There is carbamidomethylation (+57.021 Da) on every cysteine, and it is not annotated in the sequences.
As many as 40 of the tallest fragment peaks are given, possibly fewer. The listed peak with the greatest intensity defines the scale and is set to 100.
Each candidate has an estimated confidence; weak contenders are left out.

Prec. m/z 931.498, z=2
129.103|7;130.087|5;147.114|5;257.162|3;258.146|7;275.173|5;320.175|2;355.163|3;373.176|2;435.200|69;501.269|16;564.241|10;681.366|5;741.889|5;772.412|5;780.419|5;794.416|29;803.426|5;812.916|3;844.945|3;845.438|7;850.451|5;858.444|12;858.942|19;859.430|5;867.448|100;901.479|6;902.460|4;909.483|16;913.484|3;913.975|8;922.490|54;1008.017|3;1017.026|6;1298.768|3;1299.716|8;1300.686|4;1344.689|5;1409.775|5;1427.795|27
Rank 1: RYN[+0.9840]ERISGLGLTPEQK
Confidence in the match: fairly confident, 90%
Elemental formula: C80H132N24O27 | Explained intensity: 59% | Protein: Apoptosis-inducing factor 1, mitochondrial (AIFM1, O95831) | Protein positions: 94-109 | Observed mass: 1860.981 Da | Order not fixed by the main ion series: R1-Y2, R5-T12, P13-E14
Labelled peaks: y1-H2O at 129.103 | y1-NH3 at 130.087 | y1 at 147.114 | y2-H2O at 257.162 | y2-NH3 at 258.146 | y2 at 275.173 | b2 at 320.175 | int. PEQ at 355.163 | b3 at 435.200 | y4 at 501.269 | b4 at 564.241 | b12²⁺ at 681.366 | b14²⁺ at 794.416 | b15²⁺ at 858.444 | b15²⁺ 13C at 858.942 | b7-H2O at 902.460 | parent-H2O²⁺ at 922.490 | b12-NH3 at 1344.689 | y13-H2O at 1409.775 | y13 at 1427.795

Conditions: The specimen is from Homo sapiens. Recorded for this sample: method: Q Exactive, LC-MS/MS. Protease for the digest: trypsin. Tandem mass spectra were obtained by HCD.